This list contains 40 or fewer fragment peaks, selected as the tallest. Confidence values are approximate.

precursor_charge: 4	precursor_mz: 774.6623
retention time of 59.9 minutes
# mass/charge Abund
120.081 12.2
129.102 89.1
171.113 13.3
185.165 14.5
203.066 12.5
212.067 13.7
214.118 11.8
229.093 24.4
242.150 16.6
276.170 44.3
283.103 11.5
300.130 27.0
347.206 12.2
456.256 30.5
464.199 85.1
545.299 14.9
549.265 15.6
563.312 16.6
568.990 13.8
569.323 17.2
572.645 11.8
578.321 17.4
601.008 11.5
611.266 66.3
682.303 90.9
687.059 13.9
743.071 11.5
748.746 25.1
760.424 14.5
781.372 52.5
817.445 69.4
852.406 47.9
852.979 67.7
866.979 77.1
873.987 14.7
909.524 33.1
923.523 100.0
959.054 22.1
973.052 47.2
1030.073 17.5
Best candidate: ALRDFLRKEYGGLNVLVNNAAVAFKSDD (0.90)
Molecular formula: C138H219N39O42
Calculated mass: 3094.6200 Da
Matched intensity: 72%
Bond coverage: 12 of 27
From protein: Carbonyl reductase [NADPH] 3 (CBR3, O75828)
Residues: 72-99
Measured neutral mass: 3094.620 Da
Assigned peaks:
923.523 b16++
682.303 y6
464.199 y4
866.979 b15++
817.445 b14++
611.266 y5
781.372 y7
852.406 y8
973.052 b17++
276.170 int FK
456.256 b4
300.130 int NNA
748.746 b20+++
229.093 int NN
1030.073 b18++
578.321 b15+++
242.150 int AAV
545.299 b14+++
760.424 b13++
687.059 b18+++
171.113 int GL
203.066 int SD
347.206 int AFK
120.081 imm(F)
214.118 int NV

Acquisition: The sample derives from Homo sapiens. Frag. method: HCD.